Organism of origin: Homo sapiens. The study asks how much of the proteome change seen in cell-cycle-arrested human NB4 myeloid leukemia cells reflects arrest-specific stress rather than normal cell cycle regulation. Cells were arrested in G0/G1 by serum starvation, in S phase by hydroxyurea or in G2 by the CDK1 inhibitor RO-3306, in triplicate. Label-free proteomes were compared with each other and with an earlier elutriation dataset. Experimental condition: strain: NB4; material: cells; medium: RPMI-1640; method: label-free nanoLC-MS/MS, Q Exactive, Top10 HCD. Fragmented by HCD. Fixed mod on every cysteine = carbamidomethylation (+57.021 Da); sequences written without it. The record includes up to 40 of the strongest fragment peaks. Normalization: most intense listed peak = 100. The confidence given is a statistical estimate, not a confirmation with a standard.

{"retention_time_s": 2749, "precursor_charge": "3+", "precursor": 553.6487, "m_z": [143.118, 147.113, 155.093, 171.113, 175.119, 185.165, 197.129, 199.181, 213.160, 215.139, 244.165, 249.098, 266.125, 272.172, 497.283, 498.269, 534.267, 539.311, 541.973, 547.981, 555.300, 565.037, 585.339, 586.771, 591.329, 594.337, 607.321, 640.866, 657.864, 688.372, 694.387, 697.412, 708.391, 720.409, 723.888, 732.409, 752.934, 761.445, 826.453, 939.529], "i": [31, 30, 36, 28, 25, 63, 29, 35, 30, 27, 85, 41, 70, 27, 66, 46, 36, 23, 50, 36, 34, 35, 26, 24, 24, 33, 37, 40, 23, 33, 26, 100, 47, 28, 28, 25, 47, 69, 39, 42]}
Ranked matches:
* HQLVEIINRPNTPK 99%
PTMs: none
Theoretical neutral mass: 1657.9264 Da
Precursor error: -1.3 ppm
Matched intensity: 54%
From protein: Transportin-1 (TNPO1, Q92973)
Residues: 760-773
Measured neutral mass: 1657.924 Da
Stretches of unproven order: N8-N11
Explained peaks:
m/z 147.113: y1
m/z 185.165: internal-LV-CO
m/z 213.160: internal-LV
m/z 244.165: y2
m/z 249.098: b2-NH3
m/z 266.125: b2
m/z 547.981: precursor-NH3³⁺
m/z 591.329: y10²⁺
m/z 607.321: b5
m/z 640.866: y11²⁺
m/z 657.864: b11²⁺
m/z 697.412: y12²⁺
m/z 708.391: b12²⁺
m/z 720.409: b6
m/z 752.934: y13-NH3²⁺
m/z 761.445: y13²⁺
m/z 826.453: y7
m/z 939.529: y8